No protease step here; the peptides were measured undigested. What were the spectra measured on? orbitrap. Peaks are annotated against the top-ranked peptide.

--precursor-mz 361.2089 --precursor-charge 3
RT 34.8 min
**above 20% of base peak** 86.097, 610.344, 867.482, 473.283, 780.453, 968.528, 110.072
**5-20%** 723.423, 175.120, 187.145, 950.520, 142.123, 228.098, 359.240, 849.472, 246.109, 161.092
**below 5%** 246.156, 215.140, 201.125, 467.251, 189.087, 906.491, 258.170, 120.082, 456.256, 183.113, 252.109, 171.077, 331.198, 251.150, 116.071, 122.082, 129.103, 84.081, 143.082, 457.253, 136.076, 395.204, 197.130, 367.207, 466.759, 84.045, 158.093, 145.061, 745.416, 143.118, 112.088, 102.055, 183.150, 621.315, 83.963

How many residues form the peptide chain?
Residue count: 10.

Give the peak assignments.
ion	m/z
y_1	175.120
y_2	246.156
y_3	359.240
y_4	473.283
y_5	610.344
y_6	723.423
y_7	780.453
y_8	867.482
y_9	968.528
b_2	215.140
y_1-NH3	158.093
y_4-NH3	456.256
y_8-H2O	849.472
y_9-H2O	950.520
b_2-H2O	197.130
a_2	187.145
SG internal	145.061
TS-CO internal	161.092
TS-H2O internal	171.077
TS internal	189.087
TSG-H2O internal	228.098
TSG internal	246.109
LH internal	251.150
HN internal	252.109
SGLH internal	395.204
immonium L/I	86.097
immonium H	110.072
immonium R-NH3	112.088

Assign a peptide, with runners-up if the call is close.
ITSGLHNIAR
Match confidence: confident
Competing matches: none

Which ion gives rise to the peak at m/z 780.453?
m/z 780.453 corresponds to y_7, i.e. the last 7 residues (GLHNIAR), charge 1+.

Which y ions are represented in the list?
y1, y2, y3, y4, y5, y6, y7, y8 and y9.